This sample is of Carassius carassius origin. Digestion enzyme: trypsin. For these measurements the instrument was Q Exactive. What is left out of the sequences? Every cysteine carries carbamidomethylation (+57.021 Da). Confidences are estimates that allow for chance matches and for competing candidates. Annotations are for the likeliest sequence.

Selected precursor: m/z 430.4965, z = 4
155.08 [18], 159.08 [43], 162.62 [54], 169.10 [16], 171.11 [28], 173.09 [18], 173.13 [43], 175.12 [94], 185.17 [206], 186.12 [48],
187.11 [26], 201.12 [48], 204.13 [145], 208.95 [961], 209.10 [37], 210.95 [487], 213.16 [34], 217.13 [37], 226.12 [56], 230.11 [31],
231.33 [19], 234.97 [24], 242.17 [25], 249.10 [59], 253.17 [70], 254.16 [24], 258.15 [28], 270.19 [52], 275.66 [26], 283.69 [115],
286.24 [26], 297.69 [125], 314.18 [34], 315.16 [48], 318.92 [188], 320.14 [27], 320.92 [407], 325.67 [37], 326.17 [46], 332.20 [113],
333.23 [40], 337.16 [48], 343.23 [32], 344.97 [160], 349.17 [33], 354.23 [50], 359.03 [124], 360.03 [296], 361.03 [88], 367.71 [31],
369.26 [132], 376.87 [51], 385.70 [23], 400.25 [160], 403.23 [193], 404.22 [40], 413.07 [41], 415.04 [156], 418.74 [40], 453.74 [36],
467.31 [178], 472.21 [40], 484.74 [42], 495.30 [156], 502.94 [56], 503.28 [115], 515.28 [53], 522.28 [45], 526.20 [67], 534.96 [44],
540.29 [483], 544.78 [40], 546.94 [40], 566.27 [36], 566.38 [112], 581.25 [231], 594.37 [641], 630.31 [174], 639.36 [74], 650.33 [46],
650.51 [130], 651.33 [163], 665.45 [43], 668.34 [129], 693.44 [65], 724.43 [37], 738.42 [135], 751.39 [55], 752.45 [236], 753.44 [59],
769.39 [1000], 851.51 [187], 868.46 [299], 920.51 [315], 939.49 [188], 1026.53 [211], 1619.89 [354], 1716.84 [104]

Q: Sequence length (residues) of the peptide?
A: Peptide length = 16 residues.

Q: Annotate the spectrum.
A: 159.08 (internal SA) | 171.11 (internal AV) | 173.13 (internal VT-CO) | 185.17 (a2) | 186.12 (y2-H2O) | 187.11 (y2-NH3) | 201.12 (internal VT) | 204.13 (y2) | 209.10 (internal HA) | 213.16 (b2) | 226.12 (internal PQ) | 230.11 (internal TQ) | 254.16 (internal RP) | 258.15 (internal VSA) | 270.19 (internal LR) | 297.69 (b5^2) | 314.18 (y3-H2O) | 315.16 (y3-NH3) | 337.16 (internal QHA) | 369.26 (b3) | 403.23 (y4) | 495.30 (internal LRPQ) | 502.94 (y14^3) | 540.29 (y5) | 566.38 (a5) | 594.37 (b5) | 651.33 (y6-NH3) | 665.45 (a6) | 668.34 (y6) | 693.44 (b6) | 751.39 (y7-H2O) | 769.39 (y7) | 851.51 (b8) | 868.46 (y8) | 939.49 (y9) | 1026.53 (y10) | 1619.89 (y15)

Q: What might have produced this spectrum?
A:
1. VLRPQVSAVTQHAQGK - 0.99

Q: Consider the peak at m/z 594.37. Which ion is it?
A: The peak at m/z 594.37 belongs to b5, i.e. the first 5 residues (VLRPQ), charge 1+.

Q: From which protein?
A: Cytoplasmic dynein 1 heavy chain 1 (LOC113098458, A0A6P6PDZ4, Carassius auratus), residues 482 to 497.

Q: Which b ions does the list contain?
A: b2, b3, b5, b6 and b8.

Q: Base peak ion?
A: Assignment for m/z 769.39: y7, i.e. the last 7 residues (TQHAQGK), charge 1+.